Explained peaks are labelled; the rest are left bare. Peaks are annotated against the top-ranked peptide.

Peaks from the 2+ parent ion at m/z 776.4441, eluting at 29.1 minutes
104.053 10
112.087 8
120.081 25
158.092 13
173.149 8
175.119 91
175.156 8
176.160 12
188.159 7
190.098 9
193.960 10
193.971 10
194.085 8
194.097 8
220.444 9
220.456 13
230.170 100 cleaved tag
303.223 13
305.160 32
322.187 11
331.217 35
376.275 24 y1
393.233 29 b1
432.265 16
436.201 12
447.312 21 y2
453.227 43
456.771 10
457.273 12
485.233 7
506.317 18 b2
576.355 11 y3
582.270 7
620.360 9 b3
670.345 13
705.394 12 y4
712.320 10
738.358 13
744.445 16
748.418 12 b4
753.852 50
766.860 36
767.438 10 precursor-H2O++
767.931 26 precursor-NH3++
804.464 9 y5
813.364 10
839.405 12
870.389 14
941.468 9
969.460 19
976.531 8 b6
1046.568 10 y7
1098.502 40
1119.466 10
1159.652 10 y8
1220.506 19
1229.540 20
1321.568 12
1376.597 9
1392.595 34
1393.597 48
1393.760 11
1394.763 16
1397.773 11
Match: [TMT6plex]-YLNQVEEAK[TMT6plex]
Chance of being right: 99%
Formula: C64[13C]8H116N14[15N]2O21
Theoretical neutral mass: 1550.8710 Da
Intensity explained: 26%
Bond coverage: 8 of 8
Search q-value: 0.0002
Protein: Threonine--tRNA ligase (thrS, A0ABX6NJM7)
Protein's organism: Oceanidesulfovibrio marinus

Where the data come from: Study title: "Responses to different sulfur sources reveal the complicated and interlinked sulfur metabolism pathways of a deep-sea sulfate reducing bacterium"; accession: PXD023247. The sample originates from Oceanidesulfovibrio marinus. Sample conditions: run type: fraction series; strain: CS1; material: cells. Digestion was done with trypsin. Fragmentation by HCD; spectra measured on Q Exactive Plus.